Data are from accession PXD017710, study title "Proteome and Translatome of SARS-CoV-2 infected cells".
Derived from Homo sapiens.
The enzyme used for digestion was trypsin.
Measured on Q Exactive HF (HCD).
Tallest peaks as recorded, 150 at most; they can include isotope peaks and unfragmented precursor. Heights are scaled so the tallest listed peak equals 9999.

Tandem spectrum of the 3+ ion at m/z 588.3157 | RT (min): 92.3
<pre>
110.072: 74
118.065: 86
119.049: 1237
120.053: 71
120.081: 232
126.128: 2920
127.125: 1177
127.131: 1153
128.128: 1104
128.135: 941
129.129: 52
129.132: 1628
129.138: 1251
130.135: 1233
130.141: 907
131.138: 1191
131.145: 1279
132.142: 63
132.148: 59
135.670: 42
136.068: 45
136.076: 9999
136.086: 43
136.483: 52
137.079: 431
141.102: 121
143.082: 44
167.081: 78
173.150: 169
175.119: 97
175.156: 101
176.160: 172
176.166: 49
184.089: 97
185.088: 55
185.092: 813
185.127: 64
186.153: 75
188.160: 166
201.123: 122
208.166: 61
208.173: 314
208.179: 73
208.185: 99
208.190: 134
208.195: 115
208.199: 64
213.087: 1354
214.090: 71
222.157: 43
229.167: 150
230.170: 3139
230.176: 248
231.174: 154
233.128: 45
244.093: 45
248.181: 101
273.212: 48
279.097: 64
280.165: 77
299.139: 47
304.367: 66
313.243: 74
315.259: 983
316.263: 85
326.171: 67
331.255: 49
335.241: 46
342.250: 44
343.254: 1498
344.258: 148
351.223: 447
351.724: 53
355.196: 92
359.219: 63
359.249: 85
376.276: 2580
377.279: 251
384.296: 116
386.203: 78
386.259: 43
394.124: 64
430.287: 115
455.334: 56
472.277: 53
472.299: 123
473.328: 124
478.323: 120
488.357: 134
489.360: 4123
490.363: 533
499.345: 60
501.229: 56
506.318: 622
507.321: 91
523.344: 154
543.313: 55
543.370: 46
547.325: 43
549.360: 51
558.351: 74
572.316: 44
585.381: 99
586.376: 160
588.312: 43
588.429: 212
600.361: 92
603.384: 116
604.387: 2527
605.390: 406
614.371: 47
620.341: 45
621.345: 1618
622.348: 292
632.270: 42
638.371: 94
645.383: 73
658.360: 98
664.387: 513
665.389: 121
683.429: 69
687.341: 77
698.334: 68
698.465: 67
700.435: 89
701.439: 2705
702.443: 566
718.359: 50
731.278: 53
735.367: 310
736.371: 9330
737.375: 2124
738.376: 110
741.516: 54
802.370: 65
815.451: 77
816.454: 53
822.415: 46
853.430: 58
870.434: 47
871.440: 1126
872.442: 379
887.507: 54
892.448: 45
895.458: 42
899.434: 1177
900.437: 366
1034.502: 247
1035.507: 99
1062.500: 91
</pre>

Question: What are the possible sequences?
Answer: [+229.1629]-IYDDYYPDLK[+229.1629]
Reliability: very strong, 99%

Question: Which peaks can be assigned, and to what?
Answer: 126.128 = tag reporter; 127.125 = tag reporter; 127.131 = tag reporter; 128.128 = tag reporter; 128.135 = tag reporter; 129.129 = tag reporter; 129.132 = tag reporter; 129.138 = tag reporter; 130.135 = tag reporter; 130.141 = tag reporter; 131.138 = tag reporter; 131.145 = tag reporter; 132.142 = tag reporter isotope; 132.148 = tag reporter isotope; 136.076 = imm(Y); 137.079 = imm(Y) isotope; 185.092 = int(PD-CO); 213.087 = int(PD); 214.090 = int(PD) isotope; 230.170 = whole tag; 231.174 = whole tag isotope; 279.097 = int(YD); 315.259 = a(1); 316.263 = a(1) isotope; 326.171 = int(PDL); 343.254 = b(1); 344.258 = b(1) isotope; 351.223 = y(4)++; 351.724 = y(4)++ isotope; 359.249 = y(1)-NH3; 376.276 = y(1); 377.279 = y(1) isotope; 394.124 = int(YDD); 478.323 = a(2); 489.360 = y(2); 490.363 = y(2) isotope; 506.318 = b(2); 507.321 = b(2) isotope; 586.376 = y(3)-H2O; 588.312 = p+++; 604.387 = y(3); 605.390 = y(3) isotope; 621.345 = b(3); 622.348 = b(3) isotope; 683.429 = y(4)-H2O; 701.439 = y(4); 702.443 = y(4) isotope; 718.359 = b(4)-H2O; 736.371 = b(4); 737.375 = b(4) isotope; 738.376 = b(4) 2nd isotope; 871.440 = a(5); 872.442 = a(5) isotope; 899.434 = b(5); 900.437 = b(5) isotope; 1034.502 = a(6); 1035.507 = a(6) isotope; 1062.500 = b(6)